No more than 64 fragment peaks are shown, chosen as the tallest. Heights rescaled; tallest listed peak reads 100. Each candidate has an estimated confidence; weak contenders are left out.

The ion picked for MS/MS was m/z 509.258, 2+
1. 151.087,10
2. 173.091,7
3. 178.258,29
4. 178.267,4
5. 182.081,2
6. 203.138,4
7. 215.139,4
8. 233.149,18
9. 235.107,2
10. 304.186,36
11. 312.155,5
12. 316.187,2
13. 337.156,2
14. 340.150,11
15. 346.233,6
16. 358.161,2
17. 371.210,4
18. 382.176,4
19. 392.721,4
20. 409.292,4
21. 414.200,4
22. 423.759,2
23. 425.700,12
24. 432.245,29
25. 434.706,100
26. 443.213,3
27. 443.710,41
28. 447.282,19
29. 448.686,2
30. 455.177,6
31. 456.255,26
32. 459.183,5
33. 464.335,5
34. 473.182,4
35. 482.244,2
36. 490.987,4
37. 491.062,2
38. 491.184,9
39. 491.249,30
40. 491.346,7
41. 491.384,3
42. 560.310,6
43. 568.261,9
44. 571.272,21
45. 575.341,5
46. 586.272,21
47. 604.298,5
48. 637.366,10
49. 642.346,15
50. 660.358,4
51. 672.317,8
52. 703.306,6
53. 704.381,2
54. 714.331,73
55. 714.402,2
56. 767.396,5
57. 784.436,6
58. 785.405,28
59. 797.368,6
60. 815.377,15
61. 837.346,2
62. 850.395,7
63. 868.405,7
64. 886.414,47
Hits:
1. EEVDLQTAL - 0.99
Elemental formula: C43H72N10O18
Explained intensity: 37%
Organism: Homo sapiens
Measured neutral mass: 1016.501 Da
Assignments: 203.138 [y(2)]; 304.186 [y(3)]; 340.150 [b(3)-18]; 358.161 [b(3)]; 432.245 [y(4)]; 455.177 [b(4)-18]; 473.182 [b(4)]; 568.261 [b(5)-18]; 586.272 [b(5)]; 642.346 [y(6)-18]; 660.358 [y(6)]; 714.331 [b(6)]; 797.368 [b(7)-18]; 815.377 [b(7)]; 868.405 [b(8)-18]; 886.414 [b(8)]
Apparently also in the isolation window: AEIEQTITL (2+, m/z 509.28): 233.149 [y(2)]; 346.233 [y(3)]; 443.213 [b(4)]; 447.282 [y(4)]; 571.272 [b(5)]; 575.341 [y(5)]; 672.317 [b(6)]; 704.381 [y(6)]; 785.405 [b(7)]

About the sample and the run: The origin of the sample is Homo sapiens. The sample: material: brain tumor tissue; clinical group: medulloblastoma; extract: HLA class I immunoprecipitation (W6/32). No enzymatic digestion preceded the measurement of these peptides. Spectra were acquired by CID fragmentation; the instrument was Orbitrap Fusion Lumos.